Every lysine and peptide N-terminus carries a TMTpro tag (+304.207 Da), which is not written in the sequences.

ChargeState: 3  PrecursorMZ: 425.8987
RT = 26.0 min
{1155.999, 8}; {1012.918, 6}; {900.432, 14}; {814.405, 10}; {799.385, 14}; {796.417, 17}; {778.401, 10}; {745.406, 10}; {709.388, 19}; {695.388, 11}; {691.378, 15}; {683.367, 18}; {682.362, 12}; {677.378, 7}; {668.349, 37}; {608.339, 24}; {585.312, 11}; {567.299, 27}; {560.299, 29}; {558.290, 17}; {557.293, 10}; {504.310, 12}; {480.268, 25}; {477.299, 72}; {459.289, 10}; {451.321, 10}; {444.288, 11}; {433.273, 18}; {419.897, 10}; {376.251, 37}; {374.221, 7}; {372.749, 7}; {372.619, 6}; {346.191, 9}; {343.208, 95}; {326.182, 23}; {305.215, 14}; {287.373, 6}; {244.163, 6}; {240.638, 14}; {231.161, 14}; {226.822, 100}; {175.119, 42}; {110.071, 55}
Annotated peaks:
175.119: y1+ +R
343.208: y3+ +PA
480.268: y4+ +H
240.638: y4++
567.299: y5+ +S
668.349: y6+ +T
799.385: y7+ +M
900.432: y8+ +T
376.251: b1+ +A
477.299: b2+ +T
608.339: b3+ +M
709.388: b4+ +T
796.417: b5+ +S
326.182: y3-NH3+
459.289: b2-H2O+
691.378: b4-H2O+
778.401: b5-H2O+
419.897: precursor-H2O+++
110.071: immonium H
305.215: cleaved tag
Peptide candidates:
* ATMTSHPAR (near certain, 99%)
Mods: only the fixed ones; Formula: C47[13C]7H91N15[15N]2O16S; Calculated monoisotopic mass: 1274.6726 Da; Share of listed intensity explained: 62%; Bond coverage: 7 of 8; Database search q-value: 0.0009; Source protein: Permease of DMT superfamily (Bd2238, Q6MKY8); Position in protein: 232-240; Species: Bdellovibrio bacteriovorus; Residues the ladder does not order: P7-A8

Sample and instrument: The sample was taken from Bdellovibrio bacteriovorus HD100. The protease used was trypsin. The measurements were made on Orbitrap Fusion Lumos.